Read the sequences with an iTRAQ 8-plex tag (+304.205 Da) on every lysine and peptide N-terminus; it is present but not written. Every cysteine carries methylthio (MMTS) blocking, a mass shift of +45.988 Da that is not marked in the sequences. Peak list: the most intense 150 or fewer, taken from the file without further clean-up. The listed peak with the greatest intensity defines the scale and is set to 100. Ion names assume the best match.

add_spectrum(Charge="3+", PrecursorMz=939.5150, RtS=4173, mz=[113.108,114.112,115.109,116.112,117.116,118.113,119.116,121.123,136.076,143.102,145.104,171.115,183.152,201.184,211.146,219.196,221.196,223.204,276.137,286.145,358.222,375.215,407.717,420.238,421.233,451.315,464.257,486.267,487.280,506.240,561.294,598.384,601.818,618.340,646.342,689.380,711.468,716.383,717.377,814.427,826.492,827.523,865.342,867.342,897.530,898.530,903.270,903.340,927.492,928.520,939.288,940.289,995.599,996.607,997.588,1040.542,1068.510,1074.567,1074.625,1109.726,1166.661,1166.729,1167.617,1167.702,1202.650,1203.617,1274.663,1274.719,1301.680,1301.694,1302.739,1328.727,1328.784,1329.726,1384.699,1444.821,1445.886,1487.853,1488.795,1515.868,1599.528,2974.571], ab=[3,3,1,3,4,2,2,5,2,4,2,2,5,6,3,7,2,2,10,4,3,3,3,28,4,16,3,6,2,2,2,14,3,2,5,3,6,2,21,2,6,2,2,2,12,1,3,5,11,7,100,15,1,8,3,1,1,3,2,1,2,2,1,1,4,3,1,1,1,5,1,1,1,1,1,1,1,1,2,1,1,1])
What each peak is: 451.32 y1+ +K; 598.38 y2+ +F; 711.47 y3+ +L; 826.49 y4+ +D; 897.53 y5+ +A; 996.61 y6+ +V; 1166.73 y8+ +GI; 1444.82 y10+ +DY; 420.24 b1+ +D; 646.34 b3+ +PE; 717.38 b4+ +A; 814.43 b5+ +P; 927.49 b6+ +I; 1074.57 b7+ +F; 1202.65 b8+ +Q; 1301.69 b9+ +V; 618.34 a3+; 689.38 a4+; 486.27 PIFQ internal; 136.08 imm Y; 113.11 reporter; 114.11 reporter; 115.11 reporter; 116.11 reporter; 117.12 reporter; 118.11 reporter; 119.12 reporter; 121.12 reporter; 898.53 y5+ iso1
Best hit: DPEAPIFQVADYGIVADLFK - 99%
Mods: only the fixed ones; Calculated monoisotopic mass: 2815.5258 Da; Precursor mass error: -0.9 ppm; Share of listed intensity explained: 43%; Backbone bonds with an ion: 16 of 19; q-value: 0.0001; From protein: Electron transfer flavoprotein subunit alpha, mitochondrial (ETFA, P13804); Location: 302-321; Organism: Homo sapiens; Precursor neutral mass: 2815.523 Da; Order not shown by the fragments: P2-E3, D11-Y12, G13-I14

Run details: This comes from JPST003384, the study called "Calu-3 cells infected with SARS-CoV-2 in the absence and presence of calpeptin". The sample was taken from Homo sapiens. Sample details: strain: Calu-3; material: cells. The proteins had been digested by trypsin. Instrument used: TripleTOF 5600.